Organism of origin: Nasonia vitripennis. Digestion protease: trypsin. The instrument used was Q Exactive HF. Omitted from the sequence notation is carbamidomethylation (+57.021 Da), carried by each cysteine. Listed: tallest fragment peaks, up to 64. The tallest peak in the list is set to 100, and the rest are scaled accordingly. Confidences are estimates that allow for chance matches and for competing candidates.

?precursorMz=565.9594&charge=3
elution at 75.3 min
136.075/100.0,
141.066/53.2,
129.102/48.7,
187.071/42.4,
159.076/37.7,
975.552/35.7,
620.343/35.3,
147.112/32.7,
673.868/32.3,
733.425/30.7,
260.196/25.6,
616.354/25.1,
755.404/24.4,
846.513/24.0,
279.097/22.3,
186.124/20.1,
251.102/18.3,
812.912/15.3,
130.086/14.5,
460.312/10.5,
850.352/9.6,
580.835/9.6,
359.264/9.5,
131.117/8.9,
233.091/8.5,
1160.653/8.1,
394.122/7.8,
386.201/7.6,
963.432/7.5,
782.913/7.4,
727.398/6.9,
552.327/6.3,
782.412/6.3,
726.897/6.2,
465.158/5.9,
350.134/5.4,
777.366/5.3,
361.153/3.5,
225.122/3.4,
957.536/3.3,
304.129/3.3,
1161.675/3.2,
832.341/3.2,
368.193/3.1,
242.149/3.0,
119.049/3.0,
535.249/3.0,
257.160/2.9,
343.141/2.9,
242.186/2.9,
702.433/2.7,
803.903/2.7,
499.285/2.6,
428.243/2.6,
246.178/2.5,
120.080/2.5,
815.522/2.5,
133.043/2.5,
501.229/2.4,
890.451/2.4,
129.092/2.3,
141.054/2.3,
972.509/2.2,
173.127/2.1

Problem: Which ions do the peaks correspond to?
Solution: y1 at 147.112 | y2 at 260.196 | y3 at 359.264 | y4 at 460.312 | y5 at 620.343 | y6 at 733.425 | y7 at 846.513 | y8 at 975.552 | y9++ at 552.327 | y10++ at 580.835 | y11++ at 616.354 | y12++ at 673.868 | y13++ at 755.404 | y14++ at 812.912 | b2 at 187.071 | b3 at 350.134 | b4 at 465.158 | b8 at 850.352 | b9 at 963.432 | y1-H2O at 129.102 | y1-NH3 at 130.086 | y2-H2O at 242.186 | y8-H2O at 957.536 | y14-H2O++ at 803.903 | b8-H2O at 832.341 | a2 at 159.076 | GK internal at 186.124 | DY-CO internal at 251.102 | AGK internal at 257.160 | DY internal at 279.097 | CTV-H2O internal at 343.141 | CTV internal at 361.153 | AGKE internal at 386.201 | DYD internal at 394.122 | Imm-C(cam) at 133.043 | Imm-Y at 136.075

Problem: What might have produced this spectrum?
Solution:
1) ADYDAGKELLCTVLK (prob. 99%)

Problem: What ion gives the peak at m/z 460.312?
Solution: The identity of the m/z 460.312 peak is y4: the last 4 residues (TVLK), charge 1+.